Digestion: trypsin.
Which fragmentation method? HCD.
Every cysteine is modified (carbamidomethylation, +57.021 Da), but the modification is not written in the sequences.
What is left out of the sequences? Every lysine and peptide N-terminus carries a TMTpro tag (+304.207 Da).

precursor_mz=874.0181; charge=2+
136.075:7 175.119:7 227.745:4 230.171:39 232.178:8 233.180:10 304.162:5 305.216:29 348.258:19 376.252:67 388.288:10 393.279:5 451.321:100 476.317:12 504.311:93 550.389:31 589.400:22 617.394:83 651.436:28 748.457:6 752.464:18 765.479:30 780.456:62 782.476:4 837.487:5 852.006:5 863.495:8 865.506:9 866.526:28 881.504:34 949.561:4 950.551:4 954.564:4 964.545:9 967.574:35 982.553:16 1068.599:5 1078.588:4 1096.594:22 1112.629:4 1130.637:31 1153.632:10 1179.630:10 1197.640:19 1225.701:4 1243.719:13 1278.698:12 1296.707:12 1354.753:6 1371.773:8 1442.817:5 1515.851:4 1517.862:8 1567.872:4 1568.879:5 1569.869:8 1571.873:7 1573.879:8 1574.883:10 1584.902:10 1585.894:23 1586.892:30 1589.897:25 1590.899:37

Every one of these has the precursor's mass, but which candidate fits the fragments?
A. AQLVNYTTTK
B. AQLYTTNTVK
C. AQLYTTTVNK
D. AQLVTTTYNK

Option B.

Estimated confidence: 99%
Fragment ions: immonium Y at 136.075 | cleaved tag at 305.216 | a1 at 348.258 | b1 at 376.252 | y1 at 451.321 | a2 at 476.317 | b2 at 504.311 | y2 at 550.389 | a3 at 589.400 | b3 at 617.394 | y3 at 651.436 | y4-NH3 at 748.457 | a4 at 752.464 | y4 at 765.479 | b4 at 780.456 | b5-H2O at 863.495 | precursor-NH3 2+ at 865.506 | y5 at 866.526 | b5 at 881.504 | y6-H2O at 949.561 | y6-NH3 at 950.551 | a6 at 954.564 | b6-H2O at 964.545 | y6 at 967.574 | b6 at 982.553 | a7 at 1068.599 | b7-H2O at 1078.588 | b7 at 1096.594 | y7-H2O at 1112.629 | y7 at 1130.637 | b8-H2O at 1179.630 | b8 at 1197.640 | y8-H2O at 1225.701 | y8 at 1243.719 | b9-H2O at 1278.698 | b9 at 1296.707 | y9-NH3 at 1354.753 | y9 at 1371.773